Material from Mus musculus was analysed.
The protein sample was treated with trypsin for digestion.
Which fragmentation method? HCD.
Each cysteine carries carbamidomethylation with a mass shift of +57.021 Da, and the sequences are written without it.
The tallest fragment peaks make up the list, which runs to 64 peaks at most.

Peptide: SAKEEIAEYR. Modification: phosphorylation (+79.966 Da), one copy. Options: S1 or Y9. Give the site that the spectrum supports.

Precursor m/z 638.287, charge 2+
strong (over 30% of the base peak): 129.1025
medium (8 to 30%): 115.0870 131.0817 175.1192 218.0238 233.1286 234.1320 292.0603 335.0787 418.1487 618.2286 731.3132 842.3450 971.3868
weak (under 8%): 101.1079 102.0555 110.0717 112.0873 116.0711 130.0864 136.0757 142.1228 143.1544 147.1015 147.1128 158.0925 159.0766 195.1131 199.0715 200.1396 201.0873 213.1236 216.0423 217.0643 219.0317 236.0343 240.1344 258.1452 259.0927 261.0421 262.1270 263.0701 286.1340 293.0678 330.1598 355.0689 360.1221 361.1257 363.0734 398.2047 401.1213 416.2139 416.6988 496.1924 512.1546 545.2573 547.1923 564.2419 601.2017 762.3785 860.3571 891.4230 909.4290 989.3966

The assignment to Y9 agrees with y2 at 418.1487, y4 at 618.2286 and y5 at 731.3132, while the assignment to S1 does not. The modification is located at Y9, i.e. SAKEEIAEY[Phospho]R.

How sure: very strong
Interpreted peaks: 175.1192 y1 | 418.1487 y2 | 547.1923 y3 | 618.2286 y4 | 731.3132 y5 | 860.3571 y6 | 989.3966 y7 | 159.0766 b2 | 416.2139 b4 | 545.2573 b5 | 158.0925 y1-NH3 | 401.1213 y2-NH3 | 601.2017 y4-NH3 | 842.3450 y6-H2O | 971.3868 y7-H2O | 398.2047 b4-H2O | 131.0817 a2 | 101.1079 imm(K) | 102.0555 imm(E) | 112.0873 imm(R-NH3) | 136.0757 imm(Y) | 216.0423 imm(Y(ph))